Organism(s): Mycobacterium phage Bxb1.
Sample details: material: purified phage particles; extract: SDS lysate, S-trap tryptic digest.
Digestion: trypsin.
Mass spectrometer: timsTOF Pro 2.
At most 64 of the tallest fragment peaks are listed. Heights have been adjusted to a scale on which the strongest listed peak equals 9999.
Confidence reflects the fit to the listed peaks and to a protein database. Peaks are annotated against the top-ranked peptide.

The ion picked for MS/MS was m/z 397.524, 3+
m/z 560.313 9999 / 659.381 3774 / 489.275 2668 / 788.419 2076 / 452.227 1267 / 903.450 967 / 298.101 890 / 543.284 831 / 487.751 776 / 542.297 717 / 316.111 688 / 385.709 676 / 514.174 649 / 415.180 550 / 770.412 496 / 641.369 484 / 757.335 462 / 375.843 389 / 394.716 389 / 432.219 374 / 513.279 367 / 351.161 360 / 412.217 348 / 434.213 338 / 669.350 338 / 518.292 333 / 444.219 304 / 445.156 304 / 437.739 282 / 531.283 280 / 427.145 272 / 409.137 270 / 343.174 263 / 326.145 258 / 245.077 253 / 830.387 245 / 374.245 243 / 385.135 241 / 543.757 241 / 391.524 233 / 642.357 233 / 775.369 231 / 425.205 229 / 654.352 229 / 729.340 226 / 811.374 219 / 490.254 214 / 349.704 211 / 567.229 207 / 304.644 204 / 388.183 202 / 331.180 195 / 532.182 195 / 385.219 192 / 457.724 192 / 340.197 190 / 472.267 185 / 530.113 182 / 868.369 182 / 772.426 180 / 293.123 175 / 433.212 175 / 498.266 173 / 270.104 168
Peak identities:
374.25: y3
489.28: y4
560.31: y5
659.38: y6
788.42: y7
394.72: y7^2
903.45: y8
452.23: y8^2
487.75: y9^2
532.18: b5
542.30: y5-H2O
543.28: y5-NH3
641.37: y6-H2O
642.36: y6-NH3
770.41: y7-H2O
385.71: y7-H2O^2
543.76: y10-NH3^2
270.10: b3-H2O
385.14: b4-H2O
514.17: b5-H2O
391.52: precursor-H2O^3
245.08: int(DE)
298.10: int(EAD-H2O)
316.11: int(EAD)
343.17: int(ADR)
415.18: int(ADEV)
445.16: int(EADE)
Interpretation: SEADEVADRAK (confident)
Modifications: none
Formula: C47H79N15O21
Calculated monoisotopic mass: 1189.5575 Da
Explained intensity: 76%
Bond coverage: 7 of 10
Protein match: Head-to-tail connector protein (17, Q9B0A4)
Residues: 26-36
Taxon: Mycobacterium phage
Neutral mass: 1189.550 Da